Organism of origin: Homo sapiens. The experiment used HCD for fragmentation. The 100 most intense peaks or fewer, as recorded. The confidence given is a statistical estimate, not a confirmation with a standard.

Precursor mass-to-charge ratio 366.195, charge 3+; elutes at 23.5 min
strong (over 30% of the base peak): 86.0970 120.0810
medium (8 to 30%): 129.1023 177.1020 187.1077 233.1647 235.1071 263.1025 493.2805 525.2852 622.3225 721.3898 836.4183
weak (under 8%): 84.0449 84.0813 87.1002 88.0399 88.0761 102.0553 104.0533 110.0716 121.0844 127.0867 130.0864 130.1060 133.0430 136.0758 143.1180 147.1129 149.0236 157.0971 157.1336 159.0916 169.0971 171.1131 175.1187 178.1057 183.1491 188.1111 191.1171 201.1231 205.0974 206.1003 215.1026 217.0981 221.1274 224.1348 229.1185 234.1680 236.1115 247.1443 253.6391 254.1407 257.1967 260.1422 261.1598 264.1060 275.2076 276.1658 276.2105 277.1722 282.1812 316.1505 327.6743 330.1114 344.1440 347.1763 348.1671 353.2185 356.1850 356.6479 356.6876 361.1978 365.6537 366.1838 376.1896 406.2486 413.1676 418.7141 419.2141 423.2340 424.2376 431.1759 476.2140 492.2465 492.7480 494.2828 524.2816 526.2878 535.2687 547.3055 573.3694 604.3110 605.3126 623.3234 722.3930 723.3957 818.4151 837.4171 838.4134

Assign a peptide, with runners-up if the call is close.
* IFDVESMKK, 99%

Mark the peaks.
84.0449 is imm E-H2O, 84.0813 is imm K-NH3, 86.0970 is imm L/I, 87.1002 is imm L/I isotope, 88.0399 is imm D, 102.0553 is imm E, 104.0533 is imm M, 120.0810 is imm F, 121.0844 is imm F isotope, 129.1023 is y1-H2O+, 130.0864 is y1-NH3+, 130.1060 is y1-H2O+ isotope, 147.1129 is y1+, 187.1077 is internal-DV-CO, 188.1111 is internal-DV-CO isotope, 201.1231 is internal-VE-CO, 215.1026 is internal-DV, 229.1185 is internal-VE, 233.1647 is a2+, 234.1680 is a2+ isotope, 235.1071 is internal-FD-CO, 236.1115 is internal-FD-CO isotope, 247.1443 is y4++, 257.1967 is y2-H2O+, 260.1422 is internal-MK, 261.1598 is b2+, 263.1025 is internal-FD, 264.1060 is internal-FD isotope, 275.2076 is y2+, 276.2105 is y2+ isotope, 316.1505 is internal-VES, 344.1440 is internal-DVE, 347.1763 is internal-SMK, 361.1978 is y6++, 376.1896 is b3+, 406.2486 is y3+, 418.7141 is y7++, 419.2141 is y7++ isotope, 431.1759 is internal-DVES, 476.2140 is internal-ESMK, 492.2465 is y8++, 492.7480 is y8++ isotope, 493.2805 is y4+, 494.2828 is y4+ isotope, 604.3110 is y5-H2O+, 605.3126 is y5-H2O+ isotope, 622.3225 is y5+, 623.3234 is y5+ isotope, 721.3898 is y6+, 722.3930 is y6+ isotope, 723.3957 is y6+ 2nd isotope, 818.4151 is y7-H2O+, 836.4183 is y7+, 837.4171 is y7+ isotope, 838.4134 is y7+ 2nd isotope

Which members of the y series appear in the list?
y1, y2, y3, y4, y5, y6, y7 and y8.